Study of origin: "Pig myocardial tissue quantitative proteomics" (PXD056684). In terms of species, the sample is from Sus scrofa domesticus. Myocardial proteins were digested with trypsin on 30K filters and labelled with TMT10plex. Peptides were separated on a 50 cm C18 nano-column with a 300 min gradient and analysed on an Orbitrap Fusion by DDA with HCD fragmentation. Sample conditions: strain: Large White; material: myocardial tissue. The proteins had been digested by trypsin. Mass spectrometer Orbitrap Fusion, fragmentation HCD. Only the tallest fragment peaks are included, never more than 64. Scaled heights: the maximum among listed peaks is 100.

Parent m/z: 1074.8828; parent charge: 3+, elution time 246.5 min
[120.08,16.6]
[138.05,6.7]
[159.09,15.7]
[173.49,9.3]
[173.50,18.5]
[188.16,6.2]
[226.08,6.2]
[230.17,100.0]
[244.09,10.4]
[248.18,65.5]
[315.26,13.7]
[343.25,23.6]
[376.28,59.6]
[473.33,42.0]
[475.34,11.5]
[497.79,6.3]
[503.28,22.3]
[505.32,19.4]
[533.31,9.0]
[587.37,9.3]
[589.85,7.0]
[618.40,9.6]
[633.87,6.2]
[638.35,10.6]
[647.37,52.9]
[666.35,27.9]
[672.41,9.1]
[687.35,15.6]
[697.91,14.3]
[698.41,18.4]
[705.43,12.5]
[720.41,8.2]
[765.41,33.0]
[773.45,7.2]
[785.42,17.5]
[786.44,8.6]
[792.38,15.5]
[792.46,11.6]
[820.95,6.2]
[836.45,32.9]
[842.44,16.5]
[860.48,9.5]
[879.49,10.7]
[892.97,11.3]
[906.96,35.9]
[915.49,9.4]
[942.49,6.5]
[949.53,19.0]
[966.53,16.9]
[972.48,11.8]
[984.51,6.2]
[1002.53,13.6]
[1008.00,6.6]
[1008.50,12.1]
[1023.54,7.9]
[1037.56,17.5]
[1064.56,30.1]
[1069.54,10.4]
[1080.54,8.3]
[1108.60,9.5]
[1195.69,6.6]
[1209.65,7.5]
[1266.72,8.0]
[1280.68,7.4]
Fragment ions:
m/z 376.28: y1
m/z 473.33: y2
m/z 587.37: y3
m/z 773.45: y4
m/z 860.48: y5
m/z 1023.54: y6
m/z 343.25: b1
m/z 672.41: b4
m/z 915.49: b6
m/z 1002.53: b7
m/z 984.51: b7-H2O
m/z 315.26: a1
m/z 159.09: W immonium
m/z 230.17: cleaved tag
Candidates: {"(tmt)-IETVNESWNALEAPSDTLYSWNPK(tmt)": 0.90}
Modifications: a TMT 6/10/11-plex tag on the N-terminus and a TMT 6/10/11-plex tag on K24 | Chemical formula: C140[13C]8H222N32[15N]2O46 | Calculated mass: 3221.6287 Da | Mass error: -0.6 ppm | Matched intensity: 30% | Bond coverage: 10 of 23 | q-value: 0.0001 | Organism: Sus scrofa | Precursor neutral mass: 3221.627 Da | Order not fixed by the main ion series: E2-V4, N5-E6, W8-L18